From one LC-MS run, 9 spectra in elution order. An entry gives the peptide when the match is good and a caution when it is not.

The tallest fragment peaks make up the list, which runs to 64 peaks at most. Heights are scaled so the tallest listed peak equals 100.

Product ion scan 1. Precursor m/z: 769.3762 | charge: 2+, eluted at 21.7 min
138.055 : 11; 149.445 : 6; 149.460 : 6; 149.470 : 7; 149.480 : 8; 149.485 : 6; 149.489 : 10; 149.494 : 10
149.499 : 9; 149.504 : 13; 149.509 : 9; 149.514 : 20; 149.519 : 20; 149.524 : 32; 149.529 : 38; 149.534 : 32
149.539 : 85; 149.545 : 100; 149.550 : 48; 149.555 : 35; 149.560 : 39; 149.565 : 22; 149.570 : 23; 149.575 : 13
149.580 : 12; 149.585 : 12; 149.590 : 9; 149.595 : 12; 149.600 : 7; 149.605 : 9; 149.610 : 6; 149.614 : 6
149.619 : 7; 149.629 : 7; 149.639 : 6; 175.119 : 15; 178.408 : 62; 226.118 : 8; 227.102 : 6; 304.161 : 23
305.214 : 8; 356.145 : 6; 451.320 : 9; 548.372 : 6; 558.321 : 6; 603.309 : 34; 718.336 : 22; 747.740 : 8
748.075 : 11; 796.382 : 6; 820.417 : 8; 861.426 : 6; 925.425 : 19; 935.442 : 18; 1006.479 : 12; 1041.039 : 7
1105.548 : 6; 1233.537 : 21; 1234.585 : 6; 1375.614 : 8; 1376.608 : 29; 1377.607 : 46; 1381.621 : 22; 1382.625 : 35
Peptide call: [TMTpro]-E[Dehydrated]AAFDDAVEER - very low, 35%; else [TMTpro]-EAAFD[Dehydrated]DAVEER - very low, 5%
Too few site-determining ions to place the modification firmly.
Measured neutral mass: 1536.738 Da
Fragment ions (first sequence):
175.119 y_1 +R
304.161 y_2 +E
603.309 y_5 +AVE
718.336 y_6 +D
558.321 b_3 +[TMTpro]-E[Dehydrated]AA
820.417 b_5 +FD
935.442 b_6 +D
1006.479 b_7 +A
1105.548 b_8 +V
1234.585 b_9 +E
305.214 cleaved tag

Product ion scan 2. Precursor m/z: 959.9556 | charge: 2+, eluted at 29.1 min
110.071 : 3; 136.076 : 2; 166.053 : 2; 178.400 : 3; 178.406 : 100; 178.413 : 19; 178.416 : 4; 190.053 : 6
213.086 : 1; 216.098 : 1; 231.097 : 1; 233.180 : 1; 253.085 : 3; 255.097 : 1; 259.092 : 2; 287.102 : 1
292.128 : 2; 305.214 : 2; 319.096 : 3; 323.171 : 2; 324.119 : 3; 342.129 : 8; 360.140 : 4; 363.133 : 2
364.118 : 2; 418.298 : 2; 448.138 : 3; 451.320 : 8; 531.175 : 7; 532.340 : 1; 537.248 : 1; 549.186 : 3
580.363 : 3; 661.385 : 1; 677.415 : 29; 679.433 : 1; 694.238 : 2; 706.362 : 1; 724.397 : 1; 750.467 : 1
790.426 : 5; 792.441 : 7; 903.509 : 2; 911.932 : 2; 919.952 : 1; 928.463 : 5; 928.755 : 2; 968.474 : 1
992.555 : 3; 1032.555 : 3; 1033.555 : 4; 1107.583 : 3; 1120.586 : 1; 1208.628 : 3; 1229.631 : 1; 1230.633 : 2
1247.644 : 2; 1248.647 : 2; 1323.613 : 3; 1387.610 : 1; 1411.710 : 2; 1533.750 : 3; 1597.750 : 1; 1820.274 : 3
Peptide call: [TMTpro]-INEELESQYQQSM[Oxidation] - fairly high, 90%
Protein's organism: Homo sapiens
Measured neutral mass: 1917.897 Da
Termini: one end was not made by the enzyme
Fragment ions:
166.053 y_1 +M[Oxidation]
253.085 y_2 +S
418.298 b_1 +[TMTpro]-I
532.340 b_2 +N
661.385 b_3 +E
790.426 b_4 +E
903.509 b_5 +L
1032.555 b_6 +E
1247.644 b_8 +SQ
363.133 y_3-H2O
364.118 y_3-NH3
1229.631 b_8-H2O
136.076 Imm-Y
305.214 cleaved tag
1230.633 b_8-H2O+i
1248.647 b_8+i

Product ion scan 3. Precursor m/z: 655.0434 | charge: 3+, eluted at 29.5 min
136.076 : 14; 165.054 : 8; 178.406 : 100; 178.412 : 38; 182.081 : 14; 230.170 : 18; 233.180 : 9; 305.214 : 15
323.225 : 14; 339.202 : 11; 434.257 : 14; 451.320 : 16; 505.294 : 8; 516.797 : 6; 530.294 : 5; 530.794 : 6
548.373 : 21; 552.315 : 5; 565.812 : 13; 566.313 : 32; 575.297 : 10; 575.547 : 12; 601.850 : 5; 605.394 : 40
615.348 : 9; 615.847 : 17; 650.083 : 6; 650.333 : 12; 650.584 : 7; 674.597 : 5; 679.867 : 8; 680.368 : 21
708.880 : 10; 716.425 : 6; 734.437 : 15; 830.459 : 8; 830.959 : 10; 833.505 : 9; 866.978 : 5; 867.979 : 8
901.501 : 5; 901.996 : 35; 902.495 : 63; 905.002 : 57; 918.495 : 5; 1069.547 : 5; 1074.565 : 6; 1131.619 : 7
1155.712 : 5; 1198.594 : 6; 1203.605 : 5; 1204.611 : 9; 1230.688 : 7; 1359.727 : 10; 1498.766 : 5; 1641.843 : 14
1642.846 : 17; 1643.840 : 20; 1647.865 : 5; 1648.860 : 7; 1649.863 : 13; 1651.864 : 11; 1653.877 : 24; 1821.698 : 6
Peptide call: [TMTpro]-GSSGLPGSP[Oxidation]GIQGPK[TMTpro] - very low, 20%; else [TMTpro]-GSSGLP[Oxidation]GSPGIQGPK[TMTpro] - very low, 15%
Too few site-determining ions to place the modification firmly.
Measured neutral mass: 1962.108 Da
Fragment ions (first sequence):
451.320 y_1 +K[TMTpro]
548.373 y_2 +P
605.394 y_3 +G
716.425 y_4-NH3
305.214 cleaved tag

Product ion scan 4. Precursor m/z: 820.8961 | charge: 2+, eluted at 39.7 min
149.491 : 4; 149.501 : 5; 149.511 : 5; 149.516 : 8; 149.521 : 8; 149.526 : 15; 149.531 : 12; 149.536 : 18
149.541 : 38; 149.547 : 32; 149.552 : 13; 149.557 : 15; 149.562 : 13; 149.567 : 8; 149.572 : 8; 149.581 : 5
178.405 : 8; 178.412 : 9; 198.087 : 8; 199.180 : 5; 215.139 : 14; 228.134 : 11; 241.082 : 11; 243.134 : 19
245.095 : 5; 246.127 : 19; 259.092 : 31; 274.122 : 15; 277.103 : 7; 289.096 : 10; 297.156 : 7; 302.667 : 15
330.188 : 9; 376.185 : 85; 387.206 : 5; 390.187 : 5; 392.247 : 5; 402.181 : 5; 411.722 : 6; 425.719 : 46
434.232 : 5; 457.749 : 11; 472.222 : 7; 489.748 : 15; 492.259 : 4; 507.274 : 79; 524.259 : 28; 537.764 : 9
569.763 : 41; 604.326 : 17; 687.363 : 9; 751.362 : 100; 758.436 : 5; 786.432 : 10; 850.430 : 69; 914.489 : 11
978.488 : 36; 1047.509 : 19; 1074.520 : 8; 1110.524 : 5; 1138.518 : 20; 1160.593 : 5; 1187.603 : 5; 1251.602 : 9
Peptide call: [TMTpro]-SDPM[Oxidation]VQC[Carbamidomethyl]IIEE - high, 99%
Protein's organism: Homo sapiens
Measured neutral mass: 1639.778 Da
Termini: one end was not made by the enzyme
Fragment ions:
277.103 y_2 +EE
390.187 y_3 +I
392.247 b_1 +[TMTpro]-S
507.274 b_2 +D
604.326 b_3 +P
751.362 b_4 +M[Oxidation]
850.430 b_5 +V
978.488 b_6 +Q
1138.518 b_7 +C[Carbamidomethyl]
1251.602 b_8 +I
259.092 y_2-H2O
687.363 b_4-CH4SO
786.432 b_5-CH4SO
914.489 b_6-CH4SO
1074.520 b_7-CH4SO
1187.603 b_8-CH4SO
1110.524 a_7
387.206 int. C[Carbamidomethyl]II
402.181 int. QC[Carbamidomethyl]I
472.222 int. PM[Oxidation]VQ

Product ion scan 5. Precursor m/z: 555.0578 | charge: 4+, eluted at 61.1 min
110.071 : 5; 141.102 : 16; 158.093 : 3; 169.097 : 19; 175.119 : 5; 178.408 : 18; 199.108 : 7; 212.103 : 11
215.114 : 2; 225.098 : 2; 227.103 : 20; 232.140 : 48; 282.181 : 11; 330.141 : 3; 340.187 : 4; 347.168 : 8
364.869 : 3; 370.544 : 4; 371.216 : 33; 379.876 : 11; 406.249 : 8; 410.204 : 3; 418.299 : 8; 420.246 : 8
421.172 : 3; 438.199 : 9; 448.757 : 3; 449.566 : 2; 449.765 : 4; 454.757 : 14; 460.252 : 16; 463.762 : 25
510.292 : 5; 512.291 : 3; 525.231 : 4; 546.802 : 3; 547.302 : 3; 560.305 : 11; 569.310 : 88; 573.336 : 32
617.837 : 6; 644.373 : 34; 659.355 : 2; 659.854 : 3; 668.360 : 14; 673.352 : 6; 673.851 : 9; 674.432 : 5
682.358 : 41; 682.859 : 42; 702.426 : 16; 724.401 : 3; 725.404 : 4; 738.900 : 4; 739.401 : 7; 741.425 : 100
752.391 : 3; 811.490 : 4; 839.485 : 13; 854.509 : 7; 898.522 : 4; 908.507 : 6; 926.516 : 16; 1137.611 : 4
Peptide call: [TMTpro]-LHFHSPNPEIPALLDGR - high, 99%
Protein's organism: Homo sapiens
Measured neutral mass: 2216.202 Da
Termini: one end was not made by the enzyme
Fragment ions:
175.119 y_1 +R
232.140 y_2 +G
347.168 y_3 +D
460.252 y_4 +L
573.336 y_5 +L
644.373 y_6 +A
741.425 y_7 +P
371.216 y_7(2+)
854.509 y_8 +I
418.299 b_1 +[TMTpro]-L
702.426 b_3 +HF
839.485 b_4 +H
420.246 b_4(2+)
926.516 b_5 +S
463.762 b_5(2+)
512.291 b_6(2+) +P
1137.611 b_7 +N
569.310 b_7(2+)
379.876 b_7(3+)
617.837 b_8(2+) +P
682.358 b_9(2+) +E
738.900 b_10(2+) +I
158.093 y_1-NH3
215.114 y_2-NH3
330.141 y_3-NH3
724.401 y_7-NH3
908.507 b_5-H2O
454.757 b_5-H2O(2+)
560.305 b_7-H2O(2+)
673.352 b_9-H2O(2+)
673.851 b_9-NH3(2+)
674.432 a_3
811.490 a_4
898.522 a_5
141.102 int. PA-CO
169.097 int. PA
199.108 int. PE-CO
212.103 int. PN
225.098 int. HS
227.103 int. PE
282.181 int. IPA
340.187 int. PEI
438.199 int. PNPE
510.292 int. PALLD
110.071 Imm-H
682.859 b_9(2+)+i
739.401 b_10(2+)+i

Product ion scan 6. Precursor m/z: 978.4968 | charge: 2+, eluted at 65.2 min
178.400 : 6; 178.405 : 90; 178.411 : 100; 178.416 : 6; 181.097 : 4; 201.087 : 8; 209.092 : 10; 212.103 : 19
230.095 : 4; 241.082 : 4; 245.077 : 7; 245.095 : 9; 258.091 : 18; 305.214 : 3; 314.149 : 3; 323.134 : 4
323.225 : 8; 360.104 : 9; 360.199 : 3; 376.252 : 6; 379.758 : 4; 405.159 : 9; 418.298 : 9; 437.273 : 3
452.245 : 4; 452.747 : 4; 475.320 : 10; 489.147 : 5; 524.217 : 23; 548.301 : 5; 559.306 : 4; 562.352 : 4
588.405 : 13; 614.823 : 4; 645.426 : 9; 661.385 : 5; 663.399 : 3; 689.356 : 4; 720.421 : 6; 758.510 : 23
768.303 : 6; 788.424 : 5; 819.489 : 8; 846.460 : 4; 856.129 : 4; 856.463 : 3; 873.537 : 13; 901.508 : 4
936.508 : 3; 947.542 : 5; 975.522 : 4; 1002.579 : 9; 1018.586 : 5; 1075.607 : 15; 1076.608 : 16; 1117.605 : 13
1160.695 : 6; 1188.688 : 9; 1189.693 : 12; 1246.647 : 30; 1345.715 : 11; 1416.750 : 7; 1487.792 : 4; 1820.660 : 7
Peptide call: [TMTpro]-AVSTGVQAGIPM[Oxidation]PC[Carbamidomethyl]FT - fairly high, 90%
Protein's organism: Homo sapiens
Measured neutral mass: 1954.979 Da
Termini: one end was not made by the enzyme
Fragment ions:
524.217 y_4
768.303 y_6 +PM[Oxidation]
376.252 b_1 +[TMTpro]-A
475.320 b_2 +V
562.352 b_3 +S
663.399 b_4 +T
720.421 b_5 +G
819.489 b_6 +V
947.542 b_7 +Q
1018.586 b_8 +A
1075.607 b_9 +G
1188.688 b_10 +I
1160.695 a_10
305.214 cleaved tag
1076.608 b_9+i
1189.693 b_10+i

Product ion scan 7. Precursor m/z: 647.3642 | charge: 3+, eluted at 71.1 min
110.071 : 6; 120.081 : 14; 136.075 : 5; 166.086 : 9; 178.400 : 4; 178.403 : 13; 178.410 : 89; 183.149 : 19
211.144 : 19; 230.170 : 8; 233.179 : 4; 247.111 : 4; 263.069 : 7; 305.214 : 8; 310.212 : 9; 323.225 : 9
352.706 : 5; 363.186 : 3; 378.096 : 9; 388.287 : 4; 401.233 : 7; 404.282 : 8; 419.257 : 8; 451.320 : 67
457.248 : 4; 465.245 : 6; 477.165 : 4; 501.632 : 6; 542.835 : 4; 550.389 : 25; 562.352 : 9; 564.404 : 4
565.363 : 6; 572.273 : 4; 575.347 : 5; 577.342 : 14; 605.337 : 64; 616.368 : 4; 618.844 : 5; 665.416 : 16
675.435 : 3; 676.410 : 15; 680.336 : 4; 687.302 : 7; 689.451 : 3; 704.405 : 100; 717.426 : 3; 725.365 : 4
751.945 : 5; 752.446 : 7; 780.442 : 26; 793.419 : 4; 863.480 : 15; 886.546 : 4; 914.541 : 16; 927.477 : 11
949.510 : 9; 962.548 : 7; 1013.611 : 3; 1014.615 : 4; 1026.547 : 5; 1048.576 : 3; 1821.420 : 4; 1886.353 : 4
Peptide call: [TMTpro]-GGWVPLVM[Oxidation]DDVK[TMTpro] - high, 99%
Protein's organism: Homo sapiens
Measured neutral mass: 1939.071 Da
Termini: one end was not made by the enzyme
Fragment ions:
451.320 y_1 +K[TMTpro]
550.389 y_2 +V
665.416 y_3 +D
780.442 y_4 +D
927.477 y_5 +M[Oxidation]
1026.547 y_6 +V
618.844 y_8(2+) +PL
419.257 b_2 +[TMTpro]-GG
605.337 b_3 +W
704.405 b_4 +V
914.541 b_6 +PL
1013.611 b_7 +V
863.480 y_5-CH4SO
962.548 y_6-CH4SO
577.342 a_3
676.410 a_4
886.546 a_6
183.149 int. PL-CO
211.144 int. PL
247.111 int. VM[Oxidation]
263.069 int. M[Oxidation]D
310.212 int. VPL
378.096 int. M[Oxidation]DD
457.248 int. PLVM[Oxidation]
477.165 int. VM[Oxidation]DD
572.273 int. PLVM[Oxidation]D
687.302 int. PLVM[Oxidation]DD
305.214 cleaved tag

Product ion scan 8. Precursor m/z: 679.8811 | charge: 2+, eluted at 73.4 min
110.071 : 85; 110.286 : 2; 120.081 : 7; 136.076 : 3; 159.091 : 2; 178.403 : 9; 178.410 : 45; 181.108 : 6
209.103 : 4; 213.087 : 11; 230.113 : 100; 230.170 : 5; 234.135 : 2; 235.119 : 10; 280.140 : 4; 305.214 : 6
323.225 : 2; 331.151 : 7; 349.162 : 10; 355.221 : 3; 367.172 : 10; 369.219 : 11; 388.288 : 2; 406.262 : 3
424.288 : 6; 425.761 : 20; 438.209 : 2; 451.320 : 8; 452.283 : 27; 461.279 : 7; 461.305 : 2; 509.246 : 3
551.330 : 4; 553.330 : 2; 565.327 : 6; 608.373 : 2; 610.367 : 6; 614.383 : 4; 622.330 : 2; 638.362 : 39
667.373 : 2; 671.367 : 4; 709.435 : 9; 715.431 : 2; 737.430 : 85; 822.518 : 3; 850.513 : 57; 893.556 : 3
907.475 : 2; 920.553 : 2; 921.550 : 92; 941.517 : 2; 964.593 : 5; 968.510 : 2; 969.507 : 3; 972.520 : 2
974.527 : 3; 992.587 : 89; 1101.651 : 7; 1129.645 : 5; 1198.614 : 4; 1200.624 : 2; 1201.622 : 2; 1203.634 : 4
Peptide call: [TMTpro]-FWVLAAHPN - high, 99%
Protein's organism: Homo sapiens
Measured neutral mass: 1357.748 Da
Termini: one end was not made by the enzyme
Fragment ions:
230.113 y_2 +PN
367.172 y_3 +H
438.209 y_4 +A
509.246 y_5 +A
622.330 y_6 +L
907.475 y_8 +WV
452.283 b_1 +[TMTpro]-F
638.362 b_2 +W
737.430 b_3 +V
850.513 b_4 +L
921.550 b_5 +A
992.587 b_6 +A
1129.645 b_7 +H
565.327 b_7(2+)
213.087 y_2-NH3
349.162 y_3-H2O
424.288 a_1
610.367 a_2
709.435 a_3
822.518 a_4
893.556 a_5
964.593 a_6
1101.651 a_7
671.367 precursor-NH3(2+)
181.108 int. AH-CO
209.103 int. AH
235.119 int. HP
280.140 int. AAH
110.071 Imm-H
120.081 Imm-F
159.091 Imm-W
305.214 cleaved tag

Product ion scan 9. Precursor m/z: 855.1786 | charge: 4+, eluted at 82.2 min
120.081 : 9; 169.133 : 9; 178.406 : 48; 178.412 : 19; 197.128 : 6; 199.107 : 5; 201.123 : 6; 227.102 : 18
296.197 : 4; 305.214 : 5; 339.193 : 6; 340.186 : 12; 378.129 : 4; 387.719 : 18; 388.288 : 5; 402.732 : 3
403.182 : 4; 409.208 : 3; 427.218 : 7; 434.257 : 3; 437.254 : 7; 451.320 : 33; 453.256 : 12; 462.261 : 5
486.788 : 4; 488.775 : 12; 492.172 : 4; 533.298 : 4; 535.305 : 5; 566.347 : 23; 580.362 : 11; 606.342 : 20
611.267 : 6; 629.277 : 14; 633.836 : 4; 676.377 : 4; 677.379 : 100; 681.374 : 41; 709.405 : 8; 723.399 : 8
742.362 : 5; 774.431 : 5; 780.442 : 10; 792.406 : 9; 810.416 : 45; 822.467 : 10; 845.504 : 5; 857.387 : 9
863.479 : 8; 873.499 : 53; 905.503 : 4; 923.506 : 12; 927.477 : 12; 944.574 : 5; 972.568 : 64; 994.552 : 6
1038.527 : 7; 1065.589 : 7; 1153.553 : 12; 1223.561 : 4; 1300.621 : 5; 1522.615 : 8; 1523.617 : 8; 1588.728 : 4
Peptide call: [TMTpro]-ETAAPVVPELSSDIDSSNFDDIEDDK[TMTpro] selected as M+1 - high, 98%
Protein's organism: Homo sapiens
Measured neutral mass: 3416.685 Da (M+1 peak)
Fragment ions:
451.320 y_1 +K[TMTpro]
566.347 y_2 +D
681.374 y_3 +D
810.416 y_4 +E
923.506 y_5 +I
1038.527 y_6 +D
1153.553 y_7 +D
1300.621 y_8 +F
1588.728 y_11 +SSN
434.257 b_1 +[TMTpro]-E
535.305 b_2 +T
606.342 b_3 +A
677.379 b_4 +A
774.431 b_5 +P
873.499 b_6 +V
972.568 b_7 +V
792.406 y_4-H2O
845.504 a_6
944.574 a_7
169.133 int. PV-CO
197.128 int. PV
199.107 int. PE-CO
201.123 int. LS
227.102 int. PE
296.197 int. PVV
340.186 int. PEL
378.129 int. FDD
403.182 int. LSSD
427.218 int. PELS
492.172 int. NFDD
629.277 int. PELSSD
120.081 Imm-F
305.214 cleaved tag

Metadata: Source organism: Homo sapiens. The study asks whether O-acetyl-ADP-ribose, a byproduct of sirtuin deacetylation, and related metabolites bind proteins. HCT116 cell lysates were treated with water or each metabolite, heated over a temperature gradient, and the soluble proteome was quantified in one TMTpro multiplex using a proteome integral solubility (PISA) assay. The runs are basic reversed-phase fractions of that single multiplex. Conditions of this sample: strain: HCT116; material: cell lysate; extract: soluble fraction after 48-58 °C heat gradient; multiplexed treatments: water control, O-acetyl-ADP-ribose, ADP-ribose, nicotinamide, NAD, AMP (1 mM each). Protease used: trypsin. Fragmentation was carried out by HCD, with Orbitrap Fusion Lumos as the instrument.